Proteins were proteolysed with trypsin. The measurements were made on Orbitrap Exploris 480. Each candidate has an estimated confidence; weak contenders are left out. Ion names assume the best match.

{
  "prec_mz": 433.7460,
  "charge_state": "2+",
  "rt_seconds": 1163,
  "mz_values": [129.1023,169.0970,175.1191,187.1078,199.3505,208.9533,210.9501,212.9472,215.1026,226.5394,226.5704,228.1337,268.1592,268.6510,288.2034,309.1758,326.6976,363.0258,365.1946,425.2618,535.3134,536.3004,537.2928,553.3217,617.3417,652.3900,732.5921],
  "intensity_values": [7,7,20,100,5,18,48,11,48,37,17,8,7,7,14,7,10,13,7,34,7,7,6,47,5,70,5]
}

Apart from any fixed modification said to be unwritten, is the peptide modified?
No, none to report.

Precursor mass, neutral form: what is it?
865.477 Da, found by subtracting 1.00728 from the m/z and multiplying the difference by 2.

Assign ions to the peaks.
y1	175.1191
y2	288.2034
y3	425.2618
y4	553.3217
y5	652.3900
y5++	326.6976
b2	215.1026
y4-H2O	535.3134
y4-NH3++	268.6510
a2	187.1078
int. VQ	228.1337
int. VQH	365.1946

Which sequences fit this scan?
DVVQHLR
Probability correct: 0.99
Close rivals: nothing close

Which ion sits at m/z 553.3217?
Assignment for m/z 553.3217: y4, i.e. the last 4 residues (QHLR), charge 1+.

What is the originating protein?
EF-hand domain-containing protein (ENT78_06540, A0A7V4NFN0, Fervidobacterium pennivorans), residues 402 to 408.

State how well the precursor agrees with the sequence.
The expected m/z is 433.7458, making the error +0.5 ppm.